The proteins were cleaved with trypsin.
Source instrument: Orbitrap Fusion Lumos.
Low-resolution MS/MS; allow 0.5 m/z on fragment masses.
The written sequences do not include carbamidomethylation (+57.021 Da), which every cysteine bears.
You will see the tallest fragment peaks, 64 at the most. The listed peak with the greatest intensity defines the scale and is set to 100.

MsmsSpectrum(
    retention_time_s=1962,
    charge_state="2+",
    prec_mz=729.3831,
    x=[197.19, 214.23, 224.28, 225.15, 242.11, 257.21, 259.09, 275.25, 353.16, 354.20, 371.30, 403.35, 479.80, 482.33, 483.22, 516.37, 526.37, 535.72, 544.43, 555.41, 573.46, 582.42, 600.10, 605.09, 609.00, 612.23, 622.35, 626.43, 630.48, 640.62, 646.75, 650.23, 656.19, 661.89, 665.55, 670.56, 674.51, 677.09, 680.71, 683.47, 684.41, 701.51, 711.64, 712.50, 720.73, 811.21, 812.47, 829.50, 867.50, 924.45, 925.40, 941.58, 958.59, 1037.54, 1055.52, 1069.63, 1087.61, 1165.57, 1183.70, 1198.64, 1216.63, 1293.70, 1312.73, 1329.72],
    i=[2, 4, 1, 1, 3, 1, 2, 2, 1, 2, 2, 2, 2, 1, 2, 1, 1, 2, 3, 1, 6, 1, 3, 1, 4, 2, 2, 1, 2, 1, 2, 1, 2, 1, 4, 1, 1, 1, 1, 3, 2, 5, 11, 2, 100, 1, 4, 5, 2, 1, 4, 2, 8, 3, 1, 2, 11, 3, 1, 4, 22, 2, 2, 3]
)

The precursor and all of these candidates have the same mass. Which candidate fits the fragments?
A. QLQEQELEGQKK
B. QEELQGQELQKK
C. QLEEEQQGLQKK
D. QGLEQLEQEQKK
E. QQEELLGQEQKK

Choice C (QLEEEQQGLQKK).

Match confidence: 0.99
Fragment assignments:
275.25,y2
403.35,y3
516.37,y4
573.46,y5
701.51,y6
829.50,y7
958.59,y8
1087.61,y9
544.43,y9^2
1216.63,y10
609.00,y10^2
1329.72,y11
665.55,y11^2
242.11,b2
1055.52,b9
683.47,y6-H2O
812.47,y7-NH3
1069.63,y9-H2O
1198.64,y10-H2O
354.20,b3-NH3
483.22,b4-NH3
612.23,b5-NH3
925.40,b8-NH3
1037.54,b9-H2O
1165.57,b10-H2O
214.23,a2
720.73,precursor-H2O^2